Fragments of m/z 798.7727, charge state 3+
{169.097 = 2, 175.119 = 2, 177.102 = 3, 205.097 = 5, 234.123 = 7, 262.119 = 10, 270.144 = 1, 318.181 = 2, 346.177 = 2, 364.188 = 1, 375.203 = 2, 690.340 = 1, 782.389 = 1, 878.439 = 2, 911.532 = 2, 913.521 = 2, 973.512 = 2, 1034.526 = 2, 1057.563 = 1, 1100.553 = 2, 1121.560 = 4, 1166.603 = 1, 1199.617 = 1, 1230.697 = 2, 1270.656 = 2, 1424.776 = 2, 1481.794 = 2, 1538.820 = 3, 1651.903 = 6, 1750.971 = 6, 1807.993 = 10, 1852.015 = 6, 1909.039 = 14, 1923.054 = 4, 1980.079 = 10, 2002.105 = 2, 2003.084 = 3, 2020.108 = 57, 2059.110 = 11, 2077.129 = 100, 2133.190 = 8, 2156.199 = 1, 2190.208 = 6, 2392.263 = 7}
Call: GFLPATGVLNH(+57.02)YRPVAVSPSVR [medium, 70%]
Assignments: 2077.129 (y19) | 1909.039 (y17) | 2059.110 (y19-H2O) | 1807.993 (y16) | 1980.079 (y18) | 2190.208 (y20) | 1651.903 (y14) | 205.097 (b2) | 1538.820 (y13) | 177.102 (a2) | 1230.697 (y11) | 169.097 (internal PA) | 911.532 (y9) | 1424.776 (y12) | 175.119 (y1) | 318.181 (b3) | 270.144 (internal PAT)

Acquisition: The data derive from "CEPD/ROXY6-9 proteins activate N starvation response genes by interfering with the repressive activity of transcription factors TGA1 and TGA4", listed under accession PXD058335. Sample: Arabidopsis thaliana. Roots labeled with 150 µM biotin for 1 h; streptavidin bead enrichment of biotinylated proteins, SDS-PAGE in-gel trypsin digest, C18 StageTip cleanup; nanoLC-MS/MS on Q Exactive HF, DDA top10 HCD. Peptides were generated by digestion with trypsin. The instrument was Q Exactive HF. The software merged each recognised isotope cluster into one peak at charge 1.